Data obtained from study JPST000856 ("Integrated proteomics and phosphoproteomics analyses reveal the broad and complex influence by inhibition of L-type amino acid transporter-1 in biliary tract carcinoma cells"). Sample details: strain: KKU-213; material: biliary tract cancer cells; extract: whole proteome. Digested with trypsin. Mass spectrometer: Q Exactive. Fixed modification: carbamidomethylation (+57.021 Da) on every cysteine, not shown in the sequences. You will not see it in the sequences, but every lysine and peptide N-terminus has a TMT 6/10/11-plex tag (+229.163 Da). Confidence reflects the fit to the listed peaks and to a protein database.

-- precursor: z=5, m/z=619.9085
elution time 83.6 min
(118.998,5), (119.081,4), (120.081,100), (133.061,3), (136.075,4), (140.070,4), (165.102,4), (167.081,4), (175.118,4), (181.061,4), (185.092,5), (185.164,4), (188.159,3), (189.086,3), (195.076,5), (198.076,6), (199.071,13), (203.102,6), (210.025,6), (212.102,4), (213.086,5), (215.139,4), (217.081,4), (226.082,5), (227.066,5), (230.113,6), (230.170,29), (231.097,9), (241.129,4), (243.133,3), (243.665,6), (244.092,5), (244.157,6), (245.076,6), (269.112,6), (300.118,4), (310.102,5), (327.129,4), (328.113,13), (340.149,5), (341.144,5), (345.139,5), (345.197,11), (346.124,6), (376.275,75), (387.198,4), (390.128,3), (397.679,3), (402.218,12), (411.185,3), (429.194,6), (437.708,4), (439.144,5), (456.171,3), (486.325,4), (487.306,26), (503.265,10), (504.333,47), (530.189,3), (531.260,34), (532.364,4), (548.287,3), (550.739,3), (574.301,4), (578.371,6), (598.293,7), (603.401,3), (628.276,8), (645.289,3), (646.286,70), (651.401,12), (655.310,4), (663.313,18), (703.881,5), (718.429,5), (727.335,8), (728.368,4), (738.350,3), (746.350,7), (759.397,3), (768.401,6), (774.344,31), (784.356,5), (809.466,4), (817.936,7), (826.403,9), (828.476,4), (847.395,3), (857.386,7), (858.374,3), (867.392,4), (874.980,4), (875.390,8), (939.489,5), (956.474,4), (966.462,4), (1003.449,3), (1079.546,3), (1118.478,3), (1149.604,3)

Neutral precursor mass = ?
Neutral mass: 3094.506 Da; formula: (m/z − 1.00728) × 5.

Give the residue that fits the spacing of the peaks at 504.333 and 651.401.
The gap amounts to 147.068; the matching residue is phenylalanine (F) at residue mass 147.068.

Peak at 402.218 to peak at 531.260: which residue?
The observed gap, 129.042, agrees with the residue mass of glutamate (E), 129.043.

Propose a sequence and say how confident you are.
DGEDQTQDTELVETRPAGDGTFQK, 0.99

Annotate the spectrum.
120.081 is F immonium, 189.086 is internal-DT-CO, 199.071 is internal-DT-H2O, 203.102 is internal-TE-CO, 212.102 is internal-QT-H2O, 213.086 is internal-TE-H2O, 215.139 is internal-EL-CO, 217.081 is internal-DT, 227.066 is internal-ED-H2O, 230.113 is internal-QT, 230.170 is cleaved tag, 231.097 is internal-TE, 243.133 is internal-EL, 244.092 is internal-DQ, 244.157 is y2-NH3²⁺, 245.076 is internal-ED, 327.129 is internal-DQT-H2O, 328.113 is internal-DTE-H2O, 341.144 is internal-PAGD, 345.139 is internal-DQT, 345.197 is b1, 346.124 is internal-DTE, 376.275 is y1, 387.198 is internal-ETR, 402.218 is b2, 486.325 is y2-H2O, 487.306 is y2-NH3, 503.265 is a3, 504.333 is y2, 531.260 is b3, 628.276 is b4-H2O, 646.286 is b4, 651.401 is y3, 703.881 is y11²⁺, 746.350 is a5, 759.397 is y12-H2O²⁺, 768.401 is y12²⁺, 774.344 is b5, 809.466 is y5, 817.936 is y13²⁺, 847.395 is a6, 857.386 is b6-H2O, 858.374 is b6-NH3, 875.390 is b6, 1003.449 is b7, 1118.478 is b8, 1149.604 is y9

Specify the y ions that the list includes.
y1, y2, y3, y5, y9, y11, y12 and y13.

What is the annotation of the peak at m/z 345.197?
That peak, m/z 345.197, is b1: the first residue (D), charge 1+.